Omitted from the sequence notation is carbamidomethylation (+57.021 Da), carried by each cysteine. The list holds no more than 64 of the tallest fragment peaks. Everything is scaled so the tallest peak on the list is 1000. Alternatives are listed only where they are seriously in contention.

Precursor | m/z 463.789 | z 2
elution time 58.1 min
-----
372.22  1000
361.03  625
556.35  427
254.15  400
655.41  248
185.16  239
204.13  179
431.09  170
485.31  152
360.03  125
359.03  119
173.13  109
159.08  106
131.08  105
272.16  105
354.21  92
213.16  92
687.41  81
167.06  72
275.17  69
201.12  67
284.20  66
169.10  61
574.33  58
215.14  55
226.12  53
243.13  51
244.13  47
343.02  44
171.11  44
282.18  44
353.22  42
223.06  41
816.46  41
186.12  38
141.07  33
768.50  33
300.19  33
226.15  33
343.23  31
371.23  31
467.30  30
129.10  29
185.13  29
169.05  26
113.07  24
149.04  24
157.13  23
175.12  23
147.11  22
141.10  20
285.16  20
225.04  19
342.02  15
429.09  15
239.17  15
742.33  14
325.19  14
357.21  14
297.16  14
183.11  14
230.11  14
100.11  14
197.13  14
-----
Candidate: ASLVALPAGK
Confidence in the match: 99%
Modifications: none | Chemical formula: C42H75N11O12 | Monoisotopic mass: 925.5597 Da | Explained intensity: 68% | Order taken from the database: A1-S2
Identified fragments:
-----
372.22  1000 y4
361.03  625 n/a
556.35  427 y6
254.15  400 b3-H2O
655.41  248 y7
185.16  239 int(LV-CO)
204.13  179 y2
431.09  170 n/a
485.31  152 y5
360.03  125 n/a
359.03  119 n/a
173.13  109 int(SL-CO)
159.08  106 b2
131.08  105 a2
272.16  105 b3
354.21  92 y4-H2O
213.16  92 int(LV)
687.41  81 n/a
167.06  72 n/a
275.17  69 y3
201.12  67 int(SL)
284.20  66 int(LVA)
169.10  61 int(PA)
574.33  58 n/a
215.14  55 n/a
226.12  53 int(PAG)
243.13  51 n/a
244.13  47 n/a
343.02  44 n/a
171.11  44 int(VA)
282.18  44 int(ALP)
353.22  42 b4-H2O
223.06  41 n/a
816.46  41 n/a
186.12  38 y2-H2O
141.07  33 b2-H2O
768.50  33 y8
300.19  33 int(SLV)
226.15  33 n/a
343.23  31 a4
371.23  31 b4
467.30  30 n/a
129.10  29 y1-H2O
185.13  29 int(AL)
169.05  26 n/a
113.07  24 n/a
149.04  24 n/a
157.13  23 int(AL-CO)
175.12  23 n/a
147.11  22 y1
141.10  20 int(PA-CO)
285.16  20 n/a
225.04  19 n/a
342.02  15 n/a
429.09  15 n/a
239.17  15 n/a
742.33  14 n/a
325.19  14 n/a
357.21  14 n/a
297.16  14 n/a
183.11  14 int(SL-H2O)
230.11  14 n/a
100.11  14 n/a
197.13  14 n/a
-----

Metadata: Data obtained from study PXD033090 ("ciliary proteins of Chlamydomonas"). Sample: Chlamydomonas reinhardtii. Sample details: strain: 21gr (CC-1690, mt+); genotype: wild type; material: cilia. Protein cleavage by trypsin. The instrument in this experiment was Q Exactive HF; ions were fragmented by HCD.